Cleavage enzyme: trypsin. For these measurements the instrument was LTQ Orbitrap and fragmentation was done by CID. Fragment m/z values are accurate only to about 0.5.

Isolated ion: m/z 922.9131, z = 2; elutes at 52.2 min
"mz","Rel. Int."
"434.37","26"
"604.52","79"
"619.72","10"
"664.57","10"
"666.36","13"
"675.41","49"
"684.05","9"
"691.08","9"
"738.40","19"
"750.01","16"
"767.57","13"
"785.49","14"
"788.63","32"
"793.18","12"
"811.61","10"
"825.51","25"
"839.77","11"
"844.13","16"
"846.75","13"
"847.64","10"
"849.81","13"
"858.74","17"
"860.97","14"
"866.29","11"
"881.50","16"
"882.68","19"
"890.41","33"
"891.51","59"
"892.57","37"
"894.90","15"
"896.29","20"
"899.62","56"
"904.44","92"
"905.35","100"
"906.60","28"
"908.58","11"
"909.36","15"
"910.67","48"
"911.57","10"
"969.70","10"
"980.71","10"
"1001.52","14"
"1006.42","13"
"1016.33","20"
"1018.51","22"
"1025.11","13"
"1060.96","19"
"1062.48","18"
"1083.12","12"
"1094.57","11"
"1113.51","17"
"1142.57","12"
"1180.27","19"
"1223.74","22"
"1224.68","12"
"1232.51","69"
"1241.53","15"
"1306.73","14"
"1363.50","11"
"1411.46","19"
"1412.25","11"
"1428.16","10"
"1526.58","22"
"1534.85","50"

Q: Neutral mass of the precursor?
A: 1843.812 Da. Working: subtract the proton mass 1.00728 from the m/z, then multiply by 2.

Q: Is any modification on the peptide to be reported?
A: Yes. What should be reported: oxidation on M2.

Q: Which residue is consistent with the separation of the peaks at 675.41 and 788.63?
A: The interval measures 113.22 and matches leucine or isoleucine (L/I), residue mass 113.08.

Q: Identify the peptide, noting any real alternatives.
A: YM(+15.99)SNTTDVELAGLDGDK, 0.99

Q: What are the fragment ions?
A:
| m/z | ion |
|---|---|
| 604.52 | y6 |
| 1232.51 | y12 |
| 1534.85 | y15 |
| 675.41 | y7 |
| 788.63 | y8 |
| 434.37 | y4 |
| 1223.74 | b11-H2O |
| 1526.58 | b14 |
| 1241.53 | b11 |
| 1224.68 | b11-H2O+i |